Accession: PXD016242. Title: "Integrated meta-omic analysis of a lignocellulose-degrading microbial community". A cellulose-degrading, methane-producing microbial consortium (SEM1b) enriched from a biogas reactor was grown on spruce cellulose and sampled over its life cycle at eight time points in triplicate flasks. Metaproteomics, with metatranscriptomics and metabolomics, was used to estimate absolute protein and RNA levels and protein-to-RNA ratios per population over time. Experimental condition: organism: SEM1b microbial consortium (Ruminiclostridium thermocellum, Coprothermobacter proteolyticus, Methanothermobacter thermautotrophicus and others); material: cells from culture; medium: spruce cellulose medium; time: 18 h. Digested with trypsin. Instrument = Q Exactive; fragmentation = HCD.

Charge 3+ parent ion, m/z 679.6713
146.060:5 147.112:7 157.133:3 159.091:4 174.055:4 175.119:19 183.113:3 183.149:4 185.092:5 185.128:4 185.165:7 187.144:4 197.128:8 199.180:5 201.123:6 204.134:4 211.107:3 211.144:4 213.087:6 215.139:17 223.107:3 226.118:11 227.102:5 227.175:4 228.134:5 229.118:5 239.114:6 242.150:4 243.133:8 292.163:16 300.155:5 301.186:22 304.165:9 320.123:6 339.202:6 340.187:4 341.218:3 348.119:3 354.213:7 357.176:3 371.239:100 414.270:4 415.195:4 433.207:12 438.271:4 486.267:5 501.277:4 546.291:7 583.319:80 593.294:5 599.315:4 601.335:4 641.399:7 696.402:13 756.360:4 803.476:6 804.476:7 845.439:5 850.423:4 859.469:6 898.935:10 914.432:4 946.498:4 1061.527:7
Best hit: IW[+3.9949]ELIDAMDSYIPDPVR, probability 90%
Precursor error: -0.2 ppm | Cleavages seen: 12 of 16 | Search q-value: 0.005 | Source protein: Elongation factor Tu (tuf, B5Y989) | Protein positions: 199-215 | Protein's organism: Coprothermobacter proteolyticus | Measured neutral mass: 2035.992 Da | Residues whose order the peaks leave open: I1-W2, I5-A7, P15-V16
Fragment ions:
159.091: Imm-W
175.119: y1
183.149: int IP-28
185.092: int PD-28
197.128: int PV
199.180: int LI-28
201.123: int ID-28
211.144: int IP
213.087: int PD
215.139: int EL-28
227.175: int LI
229.118: int ID
243.133: int EL
292.163: y5^2
300.155: int IDA
304.165: b2
320.123: int W[+3.9949]E
354.213: y3-17
371.239: y3
415.195: b3-18
433.207: b3
486.267: y4
546.291: b4
583.319: y5
696.402: y6
845.439: b7
859.469: y7
946.498: y8
1061.527: y9